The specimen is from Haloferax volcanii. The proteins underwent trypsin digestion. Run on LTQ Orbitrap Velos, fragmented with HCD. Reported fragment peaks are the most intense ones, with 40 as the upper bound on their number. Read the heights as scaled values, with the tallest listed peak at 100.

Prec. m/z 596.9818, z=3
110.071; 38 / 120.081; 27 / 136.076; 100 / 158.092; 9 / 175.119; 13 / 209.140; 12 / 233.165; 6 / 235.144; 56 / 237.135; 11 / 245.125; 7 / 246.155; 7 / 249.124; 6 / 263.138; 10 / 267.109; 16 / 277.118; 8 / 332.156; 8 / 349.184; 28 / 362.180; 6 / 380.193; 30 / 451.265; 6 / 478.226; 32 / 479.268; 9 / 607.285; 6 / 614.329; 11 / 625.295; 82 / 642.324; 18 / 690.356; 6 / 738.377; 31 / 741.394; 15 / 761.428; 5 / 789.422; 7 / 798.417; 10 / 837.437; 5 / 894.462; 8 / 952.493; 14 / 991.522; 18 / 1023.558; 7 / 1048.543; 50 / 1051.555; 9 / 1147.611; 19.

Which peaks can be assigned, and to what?
175.119 = y1 +R, 349.184 = y3 +SS, 478.226 = y4 +E, 625.295 = y5 +F, 738.377 = y6 +I, 894.462 = y8 +GV, 991.522 = y9 +P, 1048.543 = y10 +G, 1147.611 = y11 +V, 263.138 = b2 +YV, 642.324 = b5 +LEH, 741.394 = b6 +V, 798.417 = b7 +G, 952.493 = b9 +PG, 1051.555 = b10 +V, 158.092 = y1-17, 332.156 = y3-17, 607.285 = y5-18, 235.144 = a2, 614.329 = a5, 1023.558 = a10, 209.140 = internal-HV-28, 237.135 = internal-HV, 249.124 = internal-FE-28, 267.109 = internal-EH, 277.118 = internal-FE, 362.180 = internal-LEH-18, 380.193 = internal-LEH, 110.071 = immonium H, 120.081 = immonium F, 136.076 = immonium Y

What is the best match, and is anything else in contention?
YVLEHVGPGVIFESSR - secure